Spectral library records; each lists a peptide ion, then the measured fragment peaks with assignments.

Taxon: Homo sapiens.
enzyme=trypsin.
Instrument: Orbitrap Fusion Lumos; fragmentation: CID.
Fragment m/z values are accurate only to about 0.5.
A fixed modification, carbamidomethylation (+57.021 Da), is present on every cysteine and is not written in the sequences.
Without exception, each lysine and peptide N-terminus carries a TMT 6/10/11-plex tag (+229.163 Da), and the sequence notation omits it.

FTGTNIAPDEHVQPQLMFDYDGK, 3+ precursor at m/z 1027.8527
433.4 24 y2
693.2 14
706.8 26 b11++
707.6 50
711.4 15 y4
756.4 14 b12++
757.1 42
765.2 11
777.6 10
820.8 94 b13++
821.6 34
863.6 18 b6
933.6 11
934.6 50 b7
935.6 27 b7 isotope
960.2 14
968.9 20 y14++
969.6 15
973.6 16 y6
974.6 15
989.8 11 b16++
990.6 14
1104.7 14 y7
1146.8 29 b9
1147.7 32
1149.8 11
1186.6 12
1187.2 19
1275.7 16 b10
1276.7 21
1325.6 16
1326.3 42
1442.8 59 y10
1443.8 100
1444.8 50
1553.8 11 y11-NH3
1554.8 15
1570.9 11 y11
1571.8 18
1640.9 12
P(correct): 99%

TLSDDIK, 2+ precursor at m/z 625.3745
230.2 11
303.3 3 a1
331.3 11 b1
376.4 19 y1
416.3 3 a2
444.4 12 b2
488.8 3
489.5 99 y2
531.4 7 b3
546.7 3
548.3 3
549.4 3
593.3 3
601.2 2
603.5 13
604.5 49 y3
607.4 3
608.5 3
609.5 10
613.5 3
614.6 5
616.5 29 parent-H2O++
646.5 47 b4
664.5 2
689.5 2
719.5 7 y4
743.5 3 b5-H2O
761.5 100 b5
806.5 21 y5
874.5 12 b6
892.6 4
919.6 19 y6
1020.7 13
1074.7 4
1077.7 3
1091.7 19
1092.7 22
1093.7 8
1094.7 17
1095.7 16
P(correct): 99%

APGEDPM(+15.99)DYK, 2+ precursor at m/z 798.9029
230.2 1
273.3 1 a1
301.3 5 b1
376.3 1 y1
399.2 2
539.4 19 y2
584.4 2 b4
616.9 2
648.9 6 y9++
699.4 31 b5
758.1 2
767.0 100
790.0 4 parent-H2O++
834.6 11
898.6 24 y5
994.6 5
1013.6 2 y6
1058.6 11 b8
1232.7 4
1296.7 8 y9
1438.7 1
P(correct): 99%